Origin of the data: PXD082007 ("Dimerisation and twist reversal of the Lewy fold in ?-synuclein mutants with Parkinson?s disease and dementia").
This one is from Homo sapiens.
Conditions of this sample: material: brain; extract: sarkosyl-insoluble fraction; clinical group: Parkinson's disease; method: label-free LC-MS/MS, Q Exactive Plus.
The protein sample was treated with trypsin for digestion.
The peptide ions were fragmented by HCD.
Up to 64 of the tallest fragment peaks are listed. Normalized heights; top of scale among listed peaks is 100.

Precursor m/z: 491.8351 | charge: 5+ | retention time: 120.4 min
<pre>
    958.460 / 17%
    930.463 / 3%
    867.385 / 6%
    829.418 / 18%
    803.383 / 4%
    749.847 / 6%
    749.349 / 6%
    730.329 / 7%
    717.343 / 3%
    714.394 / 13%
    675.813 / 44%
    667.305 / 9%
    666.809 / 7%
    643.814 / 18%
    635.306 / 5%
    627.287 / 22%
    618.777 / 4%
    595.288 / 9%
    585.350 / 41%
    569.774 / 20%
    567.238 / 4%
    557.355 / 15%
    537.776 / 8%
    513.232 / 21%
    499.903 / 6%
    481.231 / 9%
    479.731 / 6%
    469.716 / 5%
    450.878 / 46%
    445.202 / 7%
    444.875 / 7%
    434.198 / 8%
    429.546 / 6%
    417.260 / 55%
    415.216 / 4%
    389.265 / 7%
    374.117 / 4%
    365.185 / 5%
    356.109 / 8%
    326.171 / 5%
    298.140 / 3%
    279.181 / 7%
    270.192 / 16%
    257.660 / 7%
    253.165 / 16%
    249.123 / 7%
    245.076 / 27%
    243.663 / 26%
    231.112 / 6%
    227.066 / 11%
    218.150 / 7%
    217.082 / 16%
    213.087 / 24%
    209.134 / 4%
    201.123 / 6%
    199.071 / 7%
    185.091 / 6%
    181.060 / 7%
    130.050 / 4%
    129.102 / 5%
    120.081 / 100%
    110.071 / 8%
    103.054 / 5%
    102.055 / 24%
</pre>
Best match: LRFPAEDEFPDLSAHNNHM[Oxidation]AK [almost certain]
Modified residues: oxidation on M19
Elemental formula: C107H159N31O34S
Monoisotopic mass: 2454.1386 Da
Error: +0.2 ppm
Share of listed intensity explained: 88%
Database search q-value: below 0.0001
Taxon: Homo sapiens
Neutral mass: 2454.139 Da
Annotation: immonium E 102.055 | immonium H 110.071 | immonium F 120.081 | y1-H2O 129.102 | PD-CO internal 185.091 | y2-NH3 201.123 | b3²⁺ 209.134 | PD internal 213.087 | ED-CO internal 217.082 | y2 218.150 | ED-H2O internal 227.066 | ED internal 245.076 | b2-NH3 253.165 | b4²⁺ 257.660 | b2 270.192 | PAE internal 298.140 | PDL internal 326.171 | EDE-H2O internal 356.109 | y3 365.185 | EDE internal 374.117 | a3 389.265 | b7²⁺ 415.216 | b3 417.260 | y7²⁺ 434.198 | y12³⁺ 450.878 | y8²⁺ 469.716 | b8²⁺ 479.731 | y9-CH4SO²⁺ 481.231 | y13³⁺ 499.903 | y9²⁺ 513.232 | y10-CH4SO²⁺ 537.776 | a5 557.355 | y10²⁺ 569.774 | b5 585.350 | y11-CH4SO²⁺ 595.288 | y11-NH3²⁺ 618.777 | y11²⁺ 627.287 | y12-CH4SO²⁺ 643.814 | y12-H2O²⁺ 666.809 | y12-NH3²⁺ 667.305 | y12²⁺ 675.813 | b6 714.394 | y6 730.329 | y13²⁺ 749.349 | y13²⁺ isotope 749.847 | b7 829.418 | y7 867.385 | a8 930.463 | b8 958.460